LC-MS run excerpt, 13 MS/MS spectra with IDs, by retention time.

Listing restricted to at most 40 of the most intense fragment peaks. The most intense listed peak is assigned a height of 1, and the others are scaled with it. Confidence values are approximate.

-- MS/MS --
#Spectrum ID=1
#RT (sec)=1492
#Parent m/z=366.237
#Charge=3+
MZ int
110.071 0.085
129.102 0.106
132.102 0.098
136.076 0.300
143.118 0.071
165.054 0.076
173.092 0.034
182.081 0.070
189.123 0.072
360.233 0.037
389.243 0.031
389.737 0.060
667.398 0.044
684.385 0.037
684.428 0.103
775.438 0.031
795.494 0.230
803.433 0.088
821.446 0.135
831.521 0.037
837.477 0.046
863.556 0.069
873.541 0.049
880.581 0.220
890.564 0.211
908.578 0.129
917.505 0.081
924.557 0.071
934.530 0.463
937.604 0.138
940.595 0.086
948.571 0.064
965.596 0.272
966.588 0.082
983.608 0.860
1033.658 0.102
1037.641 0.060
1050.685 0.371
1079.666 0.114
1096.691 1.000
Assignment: RPREKKLGL
Confidence in the match: confident, 99%
Elemental formula: C48H89N17O12
Matched intensity: 43%
Neutral mass: 1095.689 Da
Identified fragments: 132.102: y(1); 189.123: y(2); 940.595: y(8); 667.398: b(5); 795.494: b(6); 908.578: b(7); 965.596: b(8); 389.243: b(6)-18^2+; 389.737: b(6)-17^2+; 890.564: b(7)-18; 948.571: b(8)-17; 880.581: a(7); 937.604: a(8); 360.233: p-18^3+; 1096.691: p

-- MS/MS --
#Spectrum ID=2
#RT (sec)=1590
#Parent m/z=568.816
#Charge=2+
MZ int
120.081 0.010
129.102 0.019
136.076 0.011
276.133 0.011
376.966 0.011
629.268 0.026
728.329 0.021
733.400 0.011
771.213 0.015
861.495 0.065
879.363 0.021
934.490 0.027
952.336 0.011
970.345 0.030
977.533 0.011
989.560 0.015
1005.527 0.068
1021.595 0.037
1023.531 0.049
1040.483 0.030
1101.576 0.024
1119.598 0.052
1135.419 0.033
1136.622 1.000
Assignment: FQKDRKMAL
Confidence in the match: fairly confident, 90%
Elemental formula: C50H85N15O13S
Matched intensity: 76%
Neutral mass: 1135.617 Da
Identified fragments: 733.400: y(6); 861.495: y(7); 989.560: y(8); 276.133: b(2); 934.490: b(7); 1005.527: b(8); 977.533: a(8); 1136.622: p; 120.081: imm(F)

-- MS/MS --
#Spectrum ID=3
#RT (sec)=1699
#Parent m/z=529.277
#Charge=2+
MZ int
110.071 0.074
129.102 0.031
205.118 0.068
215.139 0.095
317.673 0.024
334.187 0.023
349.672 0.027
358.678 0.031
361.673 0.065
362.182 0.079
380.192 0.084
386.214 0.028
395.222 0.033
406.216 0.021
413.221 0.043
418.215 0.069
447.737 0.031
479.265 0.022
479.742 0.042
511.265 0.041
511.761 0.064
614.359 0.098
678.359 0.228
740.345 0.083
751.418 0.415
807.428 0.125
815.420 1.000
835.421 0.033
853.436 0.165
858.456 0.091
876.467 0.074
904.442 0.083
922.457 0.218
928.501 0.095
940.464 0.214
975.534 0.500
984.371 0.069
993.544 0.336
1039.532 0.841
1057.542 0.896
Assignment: ELHGRM[Oxidation]ISV
Confidence in the match: confident, 99%
Elemental formula: C44H76N14O14S
Matched intensity: 62%
Neutral mass: 1056.539 Da
Identified fragments: 205.118: y(2); 678.359: y(6); 815.420: y(7); 928.501: y(8); 380.192: b(3); 740.345: b(6); 853.436: b(7); 940.464: b(8); 614.359: y(6)-64; 751.418: y(7)-64; 362.182: b(3)-18; 361.673: b(6)-18^2+; 835.421: b(7)-18; 418.215: b(7)-18^2+; 876.467: b(8)-64; 922.457: b(8)-18; 215.139: a(2); 1057.542: p; 110.071: imm(H)

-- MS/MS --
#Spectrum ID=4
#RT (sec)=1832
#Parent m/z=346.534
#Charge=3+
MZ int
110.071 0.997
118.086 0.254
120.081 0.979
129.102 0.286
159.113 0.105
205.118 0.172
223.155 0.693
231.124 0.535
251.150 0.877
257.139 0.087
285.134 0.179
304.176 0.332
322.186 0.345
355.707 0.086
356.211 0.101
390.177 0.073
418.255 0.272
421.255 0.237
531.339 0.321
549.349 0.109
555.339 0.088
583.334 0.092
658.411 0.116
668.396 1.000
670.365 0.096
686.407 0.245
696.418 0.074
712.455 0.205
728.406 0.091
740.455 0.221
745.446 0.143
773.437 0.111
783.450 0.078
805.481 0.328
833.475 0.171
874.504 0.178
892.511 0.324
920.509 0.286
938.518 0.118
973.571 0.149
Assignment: HLAVKHFSV
Confidence in the match: confident, 99%
Elemental formula: C49H76N14O11
Matched intensity: 72%
Neutral mass: 1036.580 Da
Identified fragments: 118.086: y(1); 205.118: y(2); 251.150: b(2); 322.186: b(3); 421.255: b(4); 549.349: b(5); 686.407: b(6); 833.475: b(7); 920.509: b(8); 304.176: b(3)-18; 531.339: b(5)-18; 668.396: b(6)-18; 223.155: a(2); 658.411: a(6); 805.481: a(7); 892.511: a(8); 257.139: int HF-28; 285.134: int HF; 110.071: imm(H); 120.081: imm(F)

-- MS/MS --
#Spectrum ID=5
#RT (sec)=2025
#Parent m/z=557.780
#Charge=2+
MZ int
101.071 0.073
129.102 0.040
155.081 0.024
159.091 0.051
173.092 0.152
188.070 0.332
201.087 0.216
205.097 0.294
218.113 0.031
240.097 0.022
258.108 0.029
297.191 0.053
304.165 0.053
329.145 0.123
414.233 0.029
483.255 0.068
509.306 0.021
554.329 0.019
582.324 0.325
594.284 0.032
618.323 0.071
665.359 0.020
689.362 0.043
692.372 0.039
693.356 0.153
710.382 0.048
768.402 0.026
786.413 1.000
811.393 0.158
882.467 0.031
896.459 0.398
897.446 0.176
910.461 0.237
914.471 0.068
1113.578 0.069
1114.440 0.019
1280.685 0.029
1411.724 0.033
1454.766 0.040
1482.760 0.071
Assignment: AEQPAKGEVW
Confidence in the match: confident, 99%
Elemental formula: C50H75N13O16
Matched intensity: 78%
Neutral mass: 1113.545 Da
Identified fragments: 205.097: y(1); 304.165: y(2); 618.323: y(5); 689.362: y(6); 786.413: y(7); 914.471: y(8); 201.087: b(2); 329.145: b(3); 811.393: b(8); 910.461: b(9); 768.402: y(7)-18; 896.459: y(8)-18; 897.446: y(8)-17; 173.092: a(2); 882.467: a(9); 240.097: int EQ-18; 258.108: int EQ; 297.191: int PAK; 414.233: int KGEV; 483.255: int PAKGE; 582.324: int PAKGEV; 101.071: imm(Q); 159.091: imm(W)

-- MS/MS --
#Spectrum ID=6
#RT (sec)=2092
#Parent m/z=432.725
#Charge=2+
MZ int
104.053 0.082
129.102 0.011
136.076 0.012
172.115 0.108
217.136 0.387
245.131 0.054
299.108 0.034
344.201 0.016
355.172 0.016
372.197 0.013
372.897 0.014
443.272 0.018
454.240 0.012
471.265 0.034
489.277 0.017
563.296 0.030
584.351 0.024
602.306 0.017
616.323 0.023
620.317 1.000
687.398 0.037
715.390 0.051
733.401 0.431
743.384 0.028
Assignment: MLGSRAVM
Confidence in the match: confident, 99%
Elemental formula: C35H65N11O10S2
Matched intensity: 86%
Neutral mass: 863.435 Da
Identified fragments: 563.296: y(5); 620.317: y(6); 733.401: y(7); 245.131: b(2); 616.323: b(6); 715.390: b(7); 602.306: y(6)-18; 217.136: a(2); 687.398: a(7); 372.197: int GSRA; 104.053: imm(M)

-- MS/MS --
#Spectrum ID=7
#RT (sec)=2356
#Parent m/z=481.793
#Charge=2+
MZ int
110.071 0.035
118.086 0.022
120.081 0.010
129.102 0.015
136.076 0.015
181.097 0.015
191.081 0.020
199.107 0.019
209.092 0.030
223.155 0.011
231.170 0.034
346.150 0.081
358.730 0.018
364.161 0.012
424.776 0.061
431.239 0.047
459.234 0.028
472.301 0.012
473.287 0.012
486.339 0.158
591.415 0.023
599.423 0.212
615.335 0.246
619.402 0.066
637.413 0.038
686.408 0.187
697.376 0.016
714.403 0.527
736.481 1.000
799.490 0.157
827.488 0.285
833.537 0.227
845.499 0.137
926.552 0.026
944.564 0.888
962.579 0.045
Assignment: EPHIRVLV
Confidence in the match: confident, 99%
Elemental formula: C44H75N13O11
Matched intensity: 65%
Neutral mass: 961.571 Da
Identified fragments: 118.086: y(1); 231.170: y(2); 486.339: y(4); 599.423: y(5); 736.481: y(6); 833.537: y(7); 364.161: b(3); 845.499: b(7); 209.092: b(2)-18; 346.150: b(3)-18; 459.234: b(4)-18; 615.335: b(5)-18; 714.403: b(6)-18; 827.488: b(7)-18; 199.107: a(2); 962.579: p; 110.071: imm(H)

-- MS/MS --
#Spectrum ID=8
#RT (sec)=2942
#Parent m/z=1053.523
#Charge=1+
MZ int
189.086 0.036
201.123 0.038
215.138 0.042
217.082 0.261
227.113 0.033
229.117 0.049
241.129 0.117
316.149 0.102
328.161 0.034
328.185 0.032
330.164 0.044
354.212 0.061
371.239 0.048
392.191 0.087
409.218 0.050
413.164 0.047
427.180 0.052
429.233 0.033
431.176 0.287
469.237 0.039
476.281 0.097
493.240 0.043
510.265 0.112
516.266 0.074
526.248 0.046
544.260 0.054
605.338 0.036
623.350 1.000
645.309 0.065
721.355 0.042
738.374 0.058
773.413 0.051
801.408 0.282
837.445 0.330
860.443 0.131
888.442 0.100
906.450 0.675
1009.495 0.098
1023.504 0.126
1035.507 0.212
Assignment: SEVDLTRSF
Confidence in the match: confident, 99%
Elemental formula: C45H72N12O17
Matched intensity: 72%
Neutral mass: 1052.516 Da
Identified fragments: 409.218: y(3); 510.265: y(4); 623.350: y(5); 738.374: y(6); 837.445: y(7); 217.082: b(2); 316.149: b(3); 431.176: b(4); 544.260: b(5); 645.309: b(6); 801.408: b(7); 888.442: b(8); 493.240: y(4)-17; 605.338: y(5)-18; 721.355: y(6)-17; 413.164: b(4)-18; 526.248: b(5)-18; 189.086: a(2); 516.266: a(5); 773.413: a(7); 860.443: a(8); 1035.507: p-18; 201.123: int EV-28; 215.138: int LT; 229.117: int EV; 328.185: int VDL; 330.164: int DLT; 371.239: int LTR; 429.233: int VDLT

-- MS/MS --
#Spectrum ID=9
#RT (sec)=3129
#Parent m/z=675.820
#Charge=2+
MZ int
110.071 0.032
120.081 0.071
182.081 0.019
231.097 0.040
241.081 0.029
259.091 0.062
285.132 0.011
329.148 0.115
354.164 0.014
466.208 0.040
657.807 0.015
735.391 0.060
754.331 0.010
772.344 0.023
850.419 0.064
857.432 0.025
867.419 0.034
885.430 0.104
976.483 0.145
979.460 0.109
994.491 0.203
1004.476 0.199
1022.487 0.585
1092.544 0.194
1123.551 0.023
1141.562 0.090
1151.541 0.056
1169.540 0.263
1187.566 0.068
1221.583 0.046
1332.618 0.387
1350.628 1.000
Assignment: EELEDRLHFY
Confidence in the match: confident, 99%
Elemental formula: C61H87N15O20
Matched intensity: 76%
Neutral mass: 1349.625 Da
Identified fragments: 182.081: y(1); 329.148: y(2); 466.208: y(3); 735.391: y(5); 850.419: y(6); 979.460: y(7); 1092.544: y(8); 1221.583: y(9); 259.091: b(2); 772.344: b(6); 885.430: b(7); 1022.487: b(8); 241.081: b(2)-18; 354.164: b(3)-18; 754.331: b(6)-18; 867.419: b(7)-18; 1004.476: b(8)-18; 1151.541: b(9)-18; 231.097: a(2); 857.432: a(7); 994.491: a(8); 1350.628: p; 285.132: int HF; 110.071: imm(H); 120.081: imm(F)

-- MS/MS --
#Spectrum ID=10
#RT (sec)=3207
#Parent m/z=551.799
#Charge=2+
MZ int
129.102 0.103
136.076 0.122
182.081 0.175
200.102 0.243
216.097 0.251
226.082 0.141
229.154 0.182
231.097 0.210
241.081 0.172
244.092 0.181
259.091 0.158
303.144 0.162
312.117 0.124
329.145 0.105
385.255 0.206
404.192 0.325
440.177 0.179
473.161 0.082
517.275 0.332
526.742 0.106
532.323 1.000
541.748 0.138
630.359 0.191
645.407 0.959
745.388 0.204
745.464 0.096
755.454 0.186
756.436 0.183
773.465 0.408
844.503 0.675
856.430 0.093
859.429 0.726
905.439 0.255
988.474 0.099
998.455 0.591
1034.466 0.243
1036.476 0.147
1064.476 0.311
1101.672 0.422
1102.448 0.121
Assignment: EEAQIFRPL
Confidence in the match: confident, 99%
Elemental formula: C50H79N13O15
Matched intensity: 46%
Neutral mass: 1101.583 Da
Identified fragments: 229.154: y(2); 385.255: y(3); 532.323: y(4); 645.407: y(5); 773.465: y(6); 844.503: y(7); 259.091: b(2); 756.436: y(6)-17; 241.081: b(2)-18; 312.117: b(3)-18; 440.177: b(4)-18; 856.430: b(7)-18; 231.097: a(2); 200.102: int AQ; 329.145: int EAQ
Probably co-isolated: NENDIITHF/2 at m/z 551.76, with 244.092: b(2); 303.144: y(2); 404.192: y(3); 473.161: b(4); 517.275: y(4); 630.359: y(5); 745.388: y(6); 859.429: y(7); 988.474: y(8)

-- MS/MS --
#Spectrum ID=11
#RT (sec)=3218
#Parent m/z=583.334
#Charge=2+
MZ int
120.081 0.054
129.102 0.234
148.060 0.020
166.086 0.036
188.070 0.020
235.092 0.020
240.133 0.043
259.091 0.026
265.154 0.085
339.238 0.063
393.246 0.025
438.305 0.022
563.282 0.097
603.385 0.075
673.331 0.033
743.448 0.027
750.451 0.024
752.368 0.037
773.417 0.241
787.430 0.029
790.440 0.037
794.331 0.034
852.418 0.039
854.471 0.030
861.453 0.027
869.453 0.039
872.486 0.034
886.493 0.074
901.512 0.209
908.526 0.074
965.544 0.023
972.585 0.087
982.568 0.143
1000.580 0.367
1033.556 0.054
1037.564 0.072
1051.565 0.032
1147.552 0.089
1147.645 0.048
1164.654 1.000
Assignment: KESAFPLKVF
Confidence in the match: confident, 99%
Elemental formula: C57H88N12O14
Matched intensity: 46%
Neutral mass: 1164.653 Da
Identified fragments: 166.086: y(1); 265.154: y(2); 393.246: y(3); 603.385: y(5); 750.451: y(6); 908.526: y(8); 1037.564: y(9); 563.282: b(5); 773.417: b(7); 901.512: b(8); 1000.580: b(9); 240.133: b(2)-18; 982.568: b(9)-18; 972.585: a(9); 339.238: int PLK; 438.305: int PLKV; 120.081: imm(F)

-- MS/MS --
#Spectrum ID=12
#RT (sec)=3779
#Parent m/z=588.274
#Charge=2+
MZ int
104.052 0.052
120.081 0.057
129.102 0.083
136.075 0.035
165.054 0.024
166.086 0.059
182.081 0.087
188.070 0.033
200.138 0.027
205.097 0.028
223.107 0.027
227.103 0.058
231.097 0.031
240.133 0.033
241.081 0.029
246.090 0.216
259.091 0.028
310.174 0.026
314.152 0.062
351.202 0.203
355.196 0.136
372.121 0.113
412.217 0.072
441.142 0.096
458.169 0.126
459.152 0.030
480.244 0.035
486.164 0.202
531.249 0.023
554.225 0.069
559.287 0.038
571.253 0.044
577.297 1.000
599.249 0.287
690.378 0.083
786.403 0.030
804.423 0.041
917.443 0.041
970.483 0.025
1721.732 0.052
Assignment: [Gln->pyro-Glu]-QEMNIPEKGF
Confidence in the match: confident, 99%
Elemental formula: C52H78N12O17S
Matched intensity: 79%
Neutral mass: 1174.533 Da
Identified fragments: 166.086: y(1); 223.107: y(2); 351.202: y(3); 480.244: y(4); 577.297: y(5); 690.378: y(6); 804.423: y(7); 241.081: b(2); 372.121: b(3); 486.164: b(4); 599.249: b(5); 205.097: y(2)-18; 559.287: y(5)-18; 917.443: y(8)-18; 458.169: a(4); 571.253: a(5); 227.103: int PE; 246.090: int MN; 355.196: int PEK; 412.217: int PEKG; 104.052: imm(M); 120.081: imm(F)

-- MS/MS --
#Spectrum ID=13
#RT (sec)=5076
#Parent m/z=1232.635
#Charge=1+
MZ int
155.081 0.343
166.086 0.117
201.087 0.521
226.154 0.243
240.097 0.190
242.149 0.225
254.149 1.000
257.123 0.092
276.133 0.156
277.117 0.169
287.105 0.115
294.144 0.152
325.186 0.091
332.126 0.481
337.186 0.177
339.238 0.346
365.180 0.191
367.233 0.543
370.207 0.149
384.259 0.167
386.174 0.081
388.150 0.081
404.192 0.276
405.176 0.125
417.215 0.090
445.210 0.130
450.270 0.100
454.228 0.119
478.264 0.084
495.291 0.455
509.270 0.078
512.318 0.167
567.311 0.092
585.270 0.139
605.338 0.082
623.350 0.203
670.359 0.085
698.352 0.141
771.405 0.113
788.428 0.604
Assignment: AEMLPGVLQQF
Confidence in the match: confident, 99%
Elemental formula: C56H89N13O16S
Matched intensity: 60%
Neutral mass: 1231.628 Da
Identified fragments: 166.086: y(1); 294.144: y(2); 788.428: y(7); 201.087: b(2); 332.126: b(3); 445.210: b(4); 698.352: b(7); 276.133: y(2)-18; 404.192: y(3)-18; 771.405: y(7)-17; 417.215: a(4); 670.359: a(7); 254.149: int PGV; 367.233: int LPGV; 370.207: int LQQ; 495.291: int PGVLQ; 623.350: int PGVLQQ

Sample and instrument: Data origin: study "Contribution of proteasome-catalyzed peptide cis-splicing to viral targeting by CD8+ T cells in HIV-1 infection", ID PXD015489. The sample originates from Homo sapiens. Experimental condition: strain: C8166; material: T cell line cells; treatment: HIV-1 IIIB infection; extract: HLA class I-bound peptides (W6/32 immunoprecipitation). Undigested sample; no protease applied. MS used: Orbitrap Fusion Lumos.